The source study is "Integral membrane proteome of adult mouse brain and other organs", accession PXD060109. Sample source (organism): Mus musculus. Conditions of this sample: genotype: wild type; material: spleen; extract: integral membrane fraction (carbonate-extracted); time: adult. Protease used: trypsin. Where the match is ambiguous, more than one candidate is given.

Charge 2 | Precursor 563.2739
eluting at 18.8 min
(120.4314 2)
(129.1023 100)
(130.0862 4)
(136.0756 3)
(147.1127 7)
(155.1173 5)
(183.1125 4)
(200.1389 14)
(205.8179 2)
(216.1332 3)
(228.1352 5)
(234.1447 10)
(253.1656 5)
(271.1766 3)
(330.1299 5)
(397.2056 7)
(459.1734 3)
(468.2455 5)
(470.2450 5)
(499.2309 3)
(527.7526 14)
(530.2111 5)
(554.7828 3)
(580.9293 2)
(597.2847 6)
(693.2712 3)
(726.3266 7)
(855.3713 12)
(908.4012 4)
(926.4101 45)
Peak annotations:
y1-H2O: 129.10
y8: 926.41
y9^2+: 527.75
b2: 200.14
y7: 855.37
y2: 234.14
y3: 397.21
y6: 726.33
y1: 147.11
y5: 597.28
y4: 468.25
b3-H2O: 253.17
internal AEE: 330.13
y1-NH3: 130.09
y8-H2O: 908.40
b2-NH3: 183.11
b3: 271.18
internal AEEE: 459.17
Y immonium: 136.08
y2-H2O: 216.13
Candidates:
* AKAEEEAYSK	99%
Matched intensity: 89%
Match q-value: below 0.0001
Residues whose order the peaks leave open: none